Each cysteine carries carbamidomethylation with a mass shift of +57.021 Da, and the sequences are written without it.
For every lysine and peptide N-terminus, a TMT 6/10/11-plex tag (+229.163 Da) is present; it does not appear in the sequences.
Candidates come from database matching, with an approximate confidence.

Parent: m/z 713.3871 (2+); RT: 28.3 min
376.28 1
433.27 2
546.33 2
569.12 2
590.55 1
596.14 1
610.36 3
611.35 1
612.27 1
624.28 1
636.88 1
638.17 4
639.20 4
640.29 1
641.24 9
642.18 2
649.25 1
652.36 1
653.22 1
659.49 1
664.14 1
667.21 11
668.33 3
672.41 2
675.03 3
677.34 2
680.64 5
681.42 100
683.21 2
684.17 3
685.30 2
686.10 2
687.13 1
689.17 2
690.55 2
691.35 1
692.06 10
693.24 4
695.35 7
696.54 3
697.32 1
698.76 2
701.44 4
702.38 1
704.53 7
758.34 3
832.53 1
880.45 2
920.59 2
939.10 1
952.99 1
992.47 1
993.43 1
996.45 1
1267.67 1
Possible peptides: {"M(+15.99)ESTGELGK": "90%"}
Modifications: oxidation on M1
Precursor mass error: +0.7 ppm
Share of listed intensity explained: 4%
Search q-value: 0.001
Source protein: Adenylate cyclase type 7 (ADCY7, P51828)
Residues the ladder does not order: M1-L7, G8-K9
What each peak is:
| m/z | ion |
|---|---|
| 433.27 | y2 |
| 704.53 | precursor-H2O 2+ |

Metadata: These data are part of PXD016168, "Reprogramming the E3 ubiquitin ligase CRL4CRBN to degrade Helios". The sample under study is from Homo sapiens. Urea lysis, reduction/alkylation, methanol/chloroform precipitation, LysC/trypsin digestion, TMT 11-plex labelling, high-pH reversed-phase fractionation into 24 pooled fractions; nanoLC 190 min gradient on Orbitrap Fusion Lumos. Recorded for this sample: run type: fraction series; strain: Jurkat; material: cells; health: T-cell acute lymphoblastic leukemia cell line; time: 4 hours; tmt channels: vehicle (DMSO) x3, ALV1 1 µM, ALV2 1 µM; fraction: 7. Cleavage enzyme: trypsin. MS2 spectra: CID, acquired on Orbitrap Fusion Lumos. Fragment tolerance: 0.5 m/z.